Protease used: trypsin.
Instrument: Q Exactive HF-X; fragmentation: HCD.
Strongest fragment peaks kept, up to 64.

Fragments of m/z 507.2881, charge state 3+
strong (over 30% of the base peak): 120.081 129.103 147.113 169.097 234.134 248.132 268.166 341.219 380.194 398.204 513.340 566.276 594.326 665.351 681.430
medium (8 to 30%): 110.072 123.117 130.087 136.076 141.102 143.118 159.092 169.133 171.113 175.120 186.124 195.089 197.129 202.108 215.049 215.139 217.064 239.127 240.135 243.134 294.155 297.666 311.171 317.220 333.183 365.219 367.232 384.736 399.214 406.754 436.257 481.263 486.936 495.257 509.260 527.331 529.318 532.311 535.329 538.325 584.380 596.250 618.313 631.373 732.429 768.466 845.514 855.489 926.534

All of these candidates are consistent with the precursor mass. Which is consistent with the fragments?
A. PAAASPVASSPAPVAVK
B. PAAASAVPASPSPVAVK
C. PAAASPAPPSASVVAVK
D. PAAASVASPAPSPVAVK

It is A, PAAASPVASSPAPVAVK. Matched b and y fragment ions: 16 for A, 9 for B, 7 for C and 9 for D.

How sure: 99%
Peak annotations:
129.103: y1-18
130.087: y1-17
141.102: a2
147.113: y1
169.097: b2
240.135: b3
268.166: int. PVA
311.171: b4
317.220: y3
341.219: y7^2
365.219: int. PAPV
367.232: int. PVAV
380.194: b5-18
384.736: y8^2
398.204: b5
436.257: int. PAPVA
495.257: b6
513.340: y5
584.380: y6
594.326: b7
681.430: y7
768.466: y8
855.489: y9
926.534: y10